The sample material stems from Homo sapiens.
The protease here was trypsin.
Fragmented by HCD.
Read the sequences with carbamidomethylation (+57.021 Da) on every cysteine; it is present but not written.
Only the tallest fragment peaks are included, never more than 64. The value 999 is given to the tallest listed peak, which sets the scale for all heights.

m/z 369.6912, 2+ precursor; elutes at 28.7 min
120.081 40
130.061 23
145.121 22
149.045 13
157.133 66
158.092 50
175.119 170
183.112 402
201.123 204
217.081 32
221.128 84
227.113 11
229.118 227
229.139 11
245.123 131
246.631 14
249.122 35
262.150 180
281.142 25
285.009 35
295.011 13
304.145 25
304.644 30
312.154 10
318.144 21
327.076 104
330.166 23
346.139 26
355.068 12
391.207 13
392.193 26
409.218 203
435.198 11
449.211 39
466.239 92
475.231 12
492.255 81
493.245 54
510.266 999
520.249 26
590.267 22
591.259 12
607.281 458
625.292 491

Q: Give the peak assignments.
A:
175.119: y1 +R
262.150: y2 +S
409.218: y3 +F
510.266: y4 +T
625.292: y5 +D
229.118: b2 +LD
330.166: b3 +T
158.092: y1-NH3
245.123: y2-NH3
391.207: y3-H2O
392.193: y3-NH3
492.255: y4-H2O
246.631: y4-H2O++
607.281: y5-H2O
304.145: y5-H2O++
312.154: b3-H2O
201.123: a2
217.081: internal DT
221.128: internal TF-CO
249.122: internal TF
120.081: imm F

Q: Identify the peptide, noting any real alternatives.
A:
#1 LDTFSR (very strong, 99%)

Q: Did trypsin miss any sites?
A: There are none.

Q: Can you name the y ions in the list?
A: y1, y2, y3, y4 and y5.

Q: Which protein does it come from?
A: DNA-directed RNA polymerases I and III subunit RPAC1 (POLR1C, O15160), residues 280 to 285.

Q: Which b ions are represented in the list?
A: b2 and b3.